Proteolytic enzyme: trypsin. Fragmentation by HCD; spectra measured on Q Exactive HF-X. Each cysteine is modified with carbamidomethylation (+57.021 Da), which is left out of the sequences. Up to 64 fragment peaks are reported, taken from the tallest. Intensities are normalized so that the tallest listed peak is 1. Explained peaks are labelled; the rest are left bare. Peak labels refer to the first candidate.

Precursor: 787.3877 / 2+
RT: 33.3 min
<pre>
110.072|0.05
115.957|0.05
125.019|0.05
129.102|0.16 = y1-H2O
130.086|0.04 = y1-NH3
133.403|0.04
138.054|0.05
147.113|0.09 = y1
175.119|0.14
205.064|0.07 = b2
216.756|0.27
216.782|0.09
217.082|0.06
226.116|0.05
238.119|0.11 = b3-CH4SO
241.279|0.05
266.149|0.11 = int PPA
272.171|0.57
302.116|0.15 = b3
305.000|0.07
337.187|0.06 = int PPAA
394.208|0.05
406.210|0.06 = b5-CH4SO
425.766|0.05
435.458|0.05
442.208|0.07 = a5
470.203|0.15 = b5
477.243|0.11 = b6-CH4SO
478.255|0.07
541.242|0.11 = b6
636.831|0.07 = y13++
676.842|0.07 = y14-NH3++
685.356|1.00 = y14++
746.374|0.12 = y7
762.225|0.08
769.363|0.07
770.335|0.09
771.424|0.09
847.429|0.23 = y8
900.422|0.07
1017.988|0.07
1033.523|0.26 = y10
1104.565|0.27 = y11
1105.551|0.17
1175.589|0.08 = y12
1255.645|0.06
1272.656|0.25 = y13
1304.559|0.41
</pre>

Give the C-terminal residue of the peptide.
The residue is lysine (K).

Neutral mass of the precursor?
1572.761 Da = 2 × (m/z − 1.00728).

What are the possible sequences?
M(ox)GPPAASVTGQNSNVK
ID confidence: 0.99

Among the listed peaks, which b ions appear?
b2, b3, b5 and b6.

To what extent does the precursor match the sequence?
Calc. m/z 787.3856, error +2.7 ppm.

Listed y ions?
y1, y7, y8, y10, y11, y12, y13 and y14.